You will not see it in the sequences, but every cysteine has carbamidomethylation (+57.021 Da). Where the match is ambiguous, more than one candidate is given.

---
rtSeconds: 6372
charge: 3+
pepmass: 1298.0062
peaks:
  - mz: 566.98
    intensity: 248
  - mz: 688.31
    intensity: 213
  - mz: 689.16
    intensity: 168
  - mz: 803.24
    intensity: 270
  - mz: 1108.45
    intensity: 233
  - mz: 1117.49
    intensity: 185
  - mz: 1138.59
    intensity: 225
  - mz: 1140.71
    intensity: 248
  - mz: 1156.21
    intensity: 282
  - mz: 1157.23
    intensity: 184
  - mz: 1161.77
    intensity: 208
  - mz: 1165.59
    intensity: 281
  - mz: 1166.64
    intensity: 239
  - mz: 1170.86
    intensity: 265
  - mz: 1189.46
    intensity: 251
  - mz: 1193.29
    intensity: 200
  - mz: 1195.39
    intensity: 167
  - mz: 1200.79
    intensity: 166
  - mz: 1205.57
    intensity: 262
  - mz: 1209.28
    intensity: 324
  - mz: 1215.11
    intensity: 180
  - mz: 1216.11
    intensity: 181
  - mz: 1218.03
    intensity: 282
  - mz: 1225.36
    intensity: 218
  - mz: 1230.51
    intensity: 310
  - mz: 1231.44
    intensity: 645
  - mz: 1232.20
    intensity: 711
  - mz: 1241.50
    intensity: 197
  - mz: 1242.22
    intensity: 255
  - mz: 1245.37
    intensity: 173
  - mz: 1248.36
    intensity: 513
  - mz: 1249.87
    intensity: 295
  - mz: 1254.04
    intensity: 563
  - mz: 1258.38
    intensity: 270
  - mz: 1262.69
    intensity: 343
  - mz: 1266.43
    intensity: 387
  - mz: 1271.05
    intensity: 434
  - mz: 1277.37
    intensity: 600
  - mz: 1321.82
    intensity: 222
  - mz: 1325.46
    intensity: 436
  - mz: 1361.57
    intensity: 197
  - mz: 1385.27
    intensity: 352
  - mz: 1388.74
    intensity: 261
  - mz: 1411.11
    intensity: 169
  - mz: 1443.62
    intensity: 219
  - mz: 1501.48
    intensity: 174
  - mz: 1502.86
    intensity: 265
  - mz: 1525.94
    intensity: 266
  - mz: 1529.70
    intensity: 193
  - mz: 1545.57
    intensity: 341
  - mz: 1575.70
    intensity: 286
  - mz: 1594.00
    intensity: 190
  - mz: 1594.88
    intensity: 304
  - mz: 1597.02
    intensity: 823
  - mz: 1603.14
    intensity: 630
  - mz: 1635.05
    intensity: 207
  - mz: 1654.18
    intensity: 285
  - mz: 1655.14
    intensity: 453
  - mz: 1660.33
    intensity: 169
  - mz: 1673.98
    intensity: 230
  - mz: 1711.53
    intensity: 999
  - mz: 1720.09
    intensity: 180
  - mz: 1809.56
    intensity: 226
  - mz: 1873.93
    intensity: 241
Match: SLGNVIDPLDVIHGVSLQGLYDQ(deam)LLNSNLDPSEVEK [very low]; SLGNVIDPLDVIHGVSLQ(deam)GLYDQLLNSNLDPSEVEK [very low]; SLGNVIDPLDVIHGVSLQGLYDQLLN(deam)SNLDPSEVEK [very low]
Ion assignments, assuming the first: y31++ (1711.53), b30++ (1603.14), y30++ (1655.14), y25++ (1385.27), b29++ (1545.57), b23-H2O++ (1209.28), b23++ (1218.03), y7 (803.24), b35++ (1873.93), y20++ (1138.59), y6 (688.31), b15 (1529.70), b30-H2O++ (1594.00), y10 (1117.49)

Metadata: Enzymatic digestion was performed using trypsin. Fragmentation by CID. Fragment masses are of low resolution, good to about 0.5 m/z.